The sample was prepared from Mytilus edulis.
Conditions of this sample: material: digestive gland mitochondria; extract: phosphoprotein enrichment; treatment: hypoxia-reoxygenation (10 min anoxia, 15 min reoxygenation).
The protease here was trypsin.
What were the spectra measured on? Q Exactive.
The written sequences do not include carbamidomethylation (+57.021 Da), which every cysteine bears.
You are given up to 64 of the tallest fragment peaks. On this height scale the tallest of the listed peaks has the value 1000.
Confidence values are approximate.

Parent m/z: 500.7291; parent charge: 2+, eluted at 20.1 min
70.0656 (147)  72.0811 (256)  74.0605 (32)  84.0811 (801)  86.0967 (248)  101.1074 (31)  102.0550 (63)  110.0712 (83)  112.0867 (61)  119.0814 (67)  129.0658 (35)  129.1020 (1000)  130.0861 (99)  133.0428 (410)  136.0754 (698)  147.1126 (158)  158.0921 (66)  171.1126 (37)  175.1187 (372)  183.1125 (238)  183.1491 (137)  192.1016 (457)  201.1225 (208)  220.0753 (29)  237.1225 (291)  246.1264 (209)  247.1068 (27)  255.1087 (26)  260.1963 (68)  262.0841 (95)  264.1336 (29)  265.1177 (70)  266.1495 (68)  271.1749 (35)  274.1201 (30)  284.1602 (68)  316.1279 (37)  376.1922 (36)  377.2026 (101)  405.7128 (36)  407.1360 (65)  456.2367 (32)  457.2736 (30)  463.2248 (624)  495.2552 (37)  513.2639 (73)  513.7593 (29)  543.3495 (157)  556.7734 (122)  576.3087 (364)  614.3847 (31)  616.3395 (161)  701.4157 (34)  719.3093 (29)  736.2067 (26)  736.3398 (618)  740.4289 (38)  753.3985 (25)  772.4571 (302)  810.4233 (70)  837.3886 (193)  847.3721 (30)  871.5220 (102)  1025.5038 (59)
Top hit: YTCISSNR
Est. probability: 0.99
Competing matches: none
Molecular formula: C40H65N13O15S | Mass error: -0.7 ppm | Explained intensity: 41% | From protein: NRCAM (MEDL_64353, A0A8S3VCR4) | Protein's organism: Mytilus edulis | Precursor neutral mass: 999.444 Da | Residues whose order the peaks leave open: S6-N7
Fragment annotation:
  74.0605 immonium T
  86.0967 immonium L/I
  112.0867 immonium R-NH3
  133.0428 immonium C(cam)
  136.0754 immonium Y
  158.0921 y1-NH3
  175.1187 y1
  237.1225 a2
  247.1068 b2-H2O
  265.1177 b2
  376.1922 y3
  407.1360 b3-H2O
  463.2248 y4
  576.3087 y5
  719.3093 y6-NH3
  736.3398 y6
  837.3886 y7
Likely co-fragmented peptide: KVASAPSVIK, charge 2, m/z 500.31; its peaks: y1 147.1126, y2 260.1963, b5 457.2736, y5 543.3495, y6 614.3847, y7 701.4157, b8 740.4289, y8 772.4571, y9 871.5220